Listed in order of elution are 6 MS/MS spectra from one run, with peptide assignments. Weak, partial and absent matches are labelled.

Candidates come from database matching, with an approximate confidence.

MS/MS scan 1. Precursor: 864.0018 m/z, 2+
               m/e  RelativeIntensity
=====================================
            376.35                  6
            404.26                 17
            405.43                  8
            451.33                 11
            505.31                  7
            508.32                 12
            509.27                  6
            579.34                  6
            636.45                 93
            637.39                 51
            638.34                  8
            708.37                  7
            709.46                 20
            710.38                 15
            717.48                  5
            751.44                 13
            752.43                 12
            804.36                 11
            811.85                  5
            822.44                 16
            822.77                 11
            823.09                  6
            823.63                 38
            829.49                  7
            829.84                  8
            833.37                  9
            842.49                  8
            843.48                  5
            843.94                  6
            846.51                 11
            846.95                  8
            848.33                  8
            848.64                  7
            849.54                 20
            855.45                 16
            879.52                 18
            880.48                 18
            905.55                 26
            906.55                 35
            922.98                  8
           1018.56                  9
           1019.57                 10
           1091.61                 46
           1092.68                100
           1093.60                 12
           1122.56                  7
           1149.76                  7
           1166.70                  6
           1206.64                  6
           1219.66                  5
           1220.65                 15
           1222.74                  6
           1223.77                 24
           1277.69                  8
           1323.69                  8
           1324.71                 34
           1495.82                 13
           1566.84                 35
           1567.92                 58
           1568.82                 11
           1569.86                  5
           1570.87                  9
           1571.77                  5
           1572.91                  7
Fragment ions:
y1: 451.33
y2: 508.32
y3: 579.34
y4: 636.45
y5: 751.44
y7: 905.55
y8: 1018.56
y10: 1222.74
y11: 1323.69
b1: 404.26
b2: 505.31
b4: 709.46
b5: 822.44
b6: 879.52
b8: 1091.61
b10: 1219.66
b5-H2O: 804.36
a1: 376.35
y4 M+1: 637.39
Proposed peptides:
  [TMTpro]-VTGFLGPN[Deamidated]GAGK[TMTpro] (0.99)

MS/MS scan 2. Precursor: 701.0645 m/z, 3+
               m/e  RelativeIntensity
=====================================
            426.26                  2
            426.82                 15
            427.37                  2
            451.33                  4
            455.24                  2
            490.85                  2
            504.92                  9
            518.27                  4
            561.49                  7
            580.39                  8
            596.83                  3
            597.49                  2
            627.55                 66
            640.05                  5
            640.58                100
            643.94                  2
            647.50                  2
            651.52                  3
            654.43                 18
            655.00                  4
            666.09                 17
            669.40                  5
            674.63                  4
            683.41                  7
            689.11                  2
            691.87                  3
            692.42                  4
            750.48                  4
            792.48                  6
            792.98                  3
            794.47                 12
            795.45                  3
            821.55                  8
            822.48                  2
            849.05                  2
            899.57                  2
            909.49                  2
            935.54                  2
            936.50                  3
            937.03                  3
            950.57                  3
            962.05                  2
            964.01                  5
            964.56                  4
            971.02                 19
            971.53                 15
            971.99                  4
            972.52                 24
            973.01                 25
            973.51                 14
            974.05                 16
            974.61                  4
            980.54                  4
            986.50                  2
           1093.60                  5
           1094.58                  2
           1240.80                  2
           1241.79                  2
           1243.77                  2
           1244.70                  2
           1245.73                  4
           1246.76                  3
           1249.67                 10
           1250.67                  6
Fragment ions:
y4: 518.27
y6: 794.47
y8: 980.54
y8 2+: 490.85
y9: 1093.60
y11: 1249.67
b2 2+: 426.82
b4 2+: 504.92
b7 2+: 654.43
b9 2+: 792.48
b10 2+: 849.05
b11 2+: 899.57
y6 M+1: 795.45
y9 M+1: 1094.58
y11 M+1: 1250.67
Proposed peptides:
  [TMTpro]-K[TMTpro]DGVIADFEITER (0.99)

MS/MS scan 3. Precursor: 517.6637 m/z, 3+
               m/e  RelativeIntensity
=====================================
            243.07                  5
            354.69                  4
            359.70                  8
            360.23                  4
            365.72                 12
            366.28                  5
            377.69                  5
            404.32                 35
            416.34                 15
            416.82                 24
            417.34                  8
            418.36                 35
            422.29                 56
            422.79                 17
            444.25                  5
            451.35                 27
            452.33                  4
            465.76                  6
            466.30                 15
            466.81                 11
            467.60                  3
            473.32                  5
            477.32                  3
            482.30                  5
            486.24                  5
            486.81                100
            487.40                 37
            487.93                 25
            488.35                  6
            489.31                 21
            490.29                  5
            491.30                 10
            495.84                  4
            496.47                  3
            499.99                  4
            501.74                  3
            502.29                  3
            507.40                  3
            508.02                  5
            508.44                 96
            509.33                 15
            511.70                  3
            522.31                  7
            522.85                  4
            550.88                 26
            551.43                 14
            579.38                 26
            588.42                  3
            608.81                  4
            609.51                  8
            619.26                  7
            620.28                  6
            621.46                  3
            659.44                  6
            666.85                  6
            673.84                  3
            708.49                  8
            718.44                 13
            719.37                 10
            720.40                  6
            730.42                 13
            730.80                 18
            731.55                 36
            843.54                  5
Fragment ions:
y1: 451.35
y2: 508.44
y3: 579.38
y4: 708.49
y7 2+: 482.30
b1: 418.36
b2: 489.31
b3: 588.42
b4: 659.44
b5: 730.42
b5 2+: 365.72
b6: 843.54
b6 2+: 422.29
b7 2+: 486.81
b9 2+: 550.88
y2-NH3: 491.30
y1 M+1: 452.33
b2 M+1: 490.29
y2 M+1: 509.33
Proposed peptides:
  [TMTpro]-IAVAALEAGK[TMTpro] (0.99)

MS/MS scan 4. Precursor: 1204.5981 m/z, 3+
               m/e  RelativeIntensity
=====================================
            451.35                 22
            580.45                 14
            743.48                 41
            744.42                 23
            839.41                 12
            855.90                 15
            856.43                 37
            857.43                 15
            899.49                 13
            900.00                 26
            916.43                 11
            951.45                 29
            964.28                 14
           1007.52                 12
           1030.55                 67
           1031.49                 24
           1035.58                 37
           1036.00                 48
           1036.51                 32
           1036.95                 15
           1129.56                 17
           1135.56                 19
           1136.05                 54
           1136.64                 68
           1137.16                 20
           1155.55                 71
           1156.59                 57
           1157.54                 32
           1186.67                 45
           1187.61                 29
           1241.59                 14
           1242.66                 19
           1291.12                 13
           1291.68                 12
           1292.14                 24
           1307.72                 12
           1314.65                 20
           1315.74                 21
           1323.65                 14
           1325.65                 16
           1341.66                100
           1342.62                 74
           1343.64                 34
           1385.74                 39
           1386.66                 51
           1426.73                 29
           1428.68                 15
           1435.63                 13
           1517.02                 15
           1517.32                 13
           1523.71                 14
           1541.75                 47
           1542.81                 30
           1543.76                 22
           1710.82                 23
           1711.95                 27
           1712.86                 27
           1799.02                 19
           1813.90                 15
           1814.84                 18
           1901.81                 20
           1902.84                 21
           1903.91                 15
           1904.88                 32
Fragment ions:
y1: 451.35
y2: 580.45
y3: 743.48
y6: 1030.55
y7: 1129.56
y8: 1186.67
y9: 1314.65
y10: 1385.74
y13: 1710.82
y13 2+: 856.43
y14 2+: 899.49
y17 2+: 1036.00
y19 2+: 1136.05
y24 2+: 1386.66
b6: 839.41
b9: 1155.55
b10: 1242.66
b11: 1341.66
b12: 1428.68
b13: 1541.75
b16: 1813.90
b17 2+: 951.45
b23 2+: 1241.59
b24 2+: 1291.12
b11-H2O: 1323.65
b13-H2O: 1523.71
y3 M+1: 744.42
y6 M+1: 1031.49
b9 M+1: 1156.59
y8 M+1: 1187.61
b11 M+1: 1342.62
b13 M+1: 1542.81
y13 M+1: 1711.95
b16 M+1: 1814.84
Proposed peptides:
  [TMTpro]-GFDGASC[Carbamidomethyl]GVSVSIGSQSPDIAQGVDTAYEK[TMTpro] with an M+1 precursor (0.60)
  [TMTpro]-GFDGASC[Carbamidomethyl]GVSVSIGSQ[Deamidated]SPDIAQGVDTAYEK[TMTpro] (0.20)
  [TMTpro]-GFDGASC[Carbamidomethyl]GVSVSIGSQSPDIAQ[Deamidated]GVDTAYEK[TMTpro] (0.10)

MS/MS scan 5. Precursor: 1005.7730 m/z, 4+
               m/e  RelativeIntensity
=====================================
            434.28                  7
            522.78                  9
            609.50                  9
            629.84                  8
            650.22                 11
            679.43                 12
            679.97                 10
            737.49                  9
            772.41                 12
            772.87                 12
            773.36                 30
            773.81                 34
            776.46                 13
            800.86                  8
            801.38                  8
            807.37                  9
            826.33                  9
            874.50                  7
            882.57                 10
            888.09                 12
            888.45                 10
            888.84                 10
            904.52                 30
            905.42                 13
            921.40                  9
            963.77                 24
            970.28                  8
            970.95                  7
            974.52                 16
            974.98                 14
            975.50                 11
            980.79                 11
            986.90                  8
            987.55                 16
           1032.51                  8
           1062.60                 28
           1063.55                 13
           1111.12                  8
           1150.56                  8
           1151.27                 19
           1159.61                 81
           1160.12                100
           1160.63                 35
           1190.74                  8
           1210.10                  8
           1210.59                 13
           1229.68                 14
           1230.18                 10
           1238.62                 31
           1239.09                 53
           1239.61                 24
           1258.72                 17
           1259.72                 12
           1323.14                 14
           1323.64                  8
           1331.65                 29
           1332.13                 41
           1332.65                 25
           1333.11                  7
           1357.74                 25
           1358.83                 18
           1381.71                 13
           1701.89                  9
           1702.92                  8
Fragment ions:
y3: 609.50
y4: 737.49
y5: 874.50
y14 2+: 974.52
y15 2+: 1032.51
y17 2+: 1111.12
y18 3+: 773.81
y19 2+: 1210.10
y19 3+: 807.37
y20 2+: 1239.09
y20 3+: 826.33
y21 2+: 1332.13
y21 3+: 888.45
y22 3+: 921.40
y24 3+: 986.90
b4: 776.46
b5: 904.52
b7: 1062.60
b9: 1258.72
b9 2+: 629.84
b10: 1357.74
b10 2+: 679.43
b11 2+: 772.41
b12 2+: 800.86
b13: 1701.89
y20-H2O 2+: 1229.68
b16-H2O 2+: 970.28
y6 or b6-H2O: 987.55
b8 or y18 2+: 1159.61
b5 M+1: 905.42
b7 M+1: 1063.55
b9 M+1: 1259.72
b10 M+1: 1358.83
b13 M+1: 1702.92
Proposed peptides:
  [TMTpro]-EVGWQTGPVVWGTPGTN[Deamidated]GQHAYYQLIHQGTK[TMTpro] with an M+1 precursor (0.65)
  [TMTpro]-EVGWQTGPVVWGTPGTNGQHAYYQ[Deamidated]LIHQGTK[TMTpro] with an M+1 precursor (0.20)

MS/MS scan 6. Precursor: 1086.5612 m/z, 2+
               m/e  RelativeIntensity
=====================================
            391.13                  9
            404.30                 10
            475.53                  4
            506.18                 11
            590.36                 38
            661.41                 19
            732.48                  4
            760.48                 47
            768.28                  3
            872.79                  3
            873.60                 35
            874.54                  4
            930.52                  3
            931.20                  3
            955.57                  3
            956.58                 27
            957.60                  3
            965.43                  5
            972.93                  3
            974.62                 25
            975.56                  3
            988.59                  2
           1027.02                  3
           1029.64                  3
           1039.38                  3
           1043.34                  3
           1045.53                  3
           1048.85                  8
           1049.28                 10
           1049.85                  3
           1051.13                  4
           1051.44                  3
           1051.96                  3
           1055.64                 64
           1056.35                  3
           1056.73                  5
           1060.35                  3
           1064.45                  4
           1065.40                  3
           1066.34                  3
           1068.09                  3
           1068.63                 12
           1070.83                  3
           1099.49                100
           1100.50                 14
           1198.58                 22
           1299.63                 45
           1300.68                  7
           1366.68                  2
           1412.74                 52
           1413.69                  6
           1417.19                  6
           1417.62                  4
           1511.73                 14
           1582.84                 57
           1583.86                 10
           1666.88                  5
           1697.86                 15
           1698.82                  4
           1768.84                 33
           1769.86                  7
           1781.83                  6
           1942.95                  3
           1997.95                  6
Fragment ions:
y3: 391.13
y4: 506.18
y6: 768.28
y9: 1099.49
y10: 1198.58
y11: 1299.63
y12: 1412.74
y13: 1511.73
y14: 1582.84
y15: 1697.86
y16: 1768.84
b1: 404.30
b2: 475.53
b3: 590.36
b4: 661.41
b5: 760.48
b6: 873.60
b7: 974.62
b13: 1666.88
b14: 1781.83
b16: 1997.95
b7-H2O: 956.58
b8-H2O: 1055.64
a5: 732.48
b6 M+1: 874.54
b7 M+1: 975.56
y9 M+1: 1100.50
y11 M+1: 1300.68
y12 M+1: 1413.69
y14 M+1: 1583.86
y15 M+1: 1698.82
y16 M+1: 1769.86
Proposed peptides:
  [TMTpro]-VADAVITVPAYFN[Deamidated]DSER (0.98)

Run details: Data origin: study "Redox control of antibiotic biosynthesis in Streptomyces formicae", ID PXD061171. Sample species: Streptomyces formicae. Recorded for this sample: material: whole-cell biomass; medium: SFM agar; time: 5 days growth. The protein sample was treated with trypsin for digestion. Fragmentation by CID; spectra measured on Orbitrap Eclipse. Fragment tolerance: 0.5 m/z.